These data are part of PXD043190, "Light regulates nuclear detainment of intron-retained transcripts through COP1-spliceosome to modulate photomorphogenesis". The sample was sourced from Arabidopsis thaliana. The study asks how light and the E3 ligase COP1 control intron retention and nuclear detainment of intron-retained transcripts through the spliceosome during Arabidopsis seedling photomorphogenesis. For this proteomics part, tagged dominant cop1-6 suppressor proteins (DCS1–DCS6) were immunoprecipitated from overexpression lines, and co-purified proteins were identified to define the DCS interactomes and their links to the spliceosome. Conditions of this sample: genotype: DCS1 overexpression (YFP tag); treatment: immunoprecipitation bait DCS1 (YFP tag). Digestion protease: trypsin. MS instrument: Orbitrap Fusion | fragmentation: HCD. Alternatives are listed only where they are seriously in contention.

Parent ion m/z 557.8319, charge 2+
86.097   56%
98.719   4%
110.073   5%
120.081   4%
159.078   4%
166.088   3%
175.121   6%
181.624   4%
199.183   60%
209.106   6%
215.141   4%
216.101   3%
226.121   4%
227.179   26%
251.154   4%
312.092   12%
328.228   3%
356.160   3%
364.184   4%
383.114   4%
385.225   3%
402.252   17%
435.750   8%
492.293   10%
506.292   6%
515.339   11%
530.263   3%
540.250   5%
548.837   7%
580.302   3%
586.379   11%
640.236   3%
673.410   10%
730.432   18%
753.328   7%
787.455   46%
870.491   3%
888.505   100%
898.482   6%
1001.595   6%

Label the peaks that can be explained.
y1 +R (175.121), y4 +GGL (402.252), y5 +I (515.339), y6 +A (586.379), y7 +S (673.410), y8 +G (730.432), y9 +G (787.455), y10 +T (888.505), y11 +L (1001.595), b2 +LL (227.179), b3 +T (328.228), y4-NH3 (385.225), y10-H2O (870.491), y10-H2O++ (435.750), y11-H2O++ (492.293), a2 (199.183), p-H2O++ (548.837), int TG (159.078), int LT (215.141), int TGG (216.101), Imm-L/I (86.097)

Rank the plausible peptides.
LLTGGSAIGGLR
Estimated probability: 0.99

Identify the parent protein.
Metacaspase-1 (AMC1, Q7XJE6), residues 336 to 347 (not unique: other genes encoding it, 1).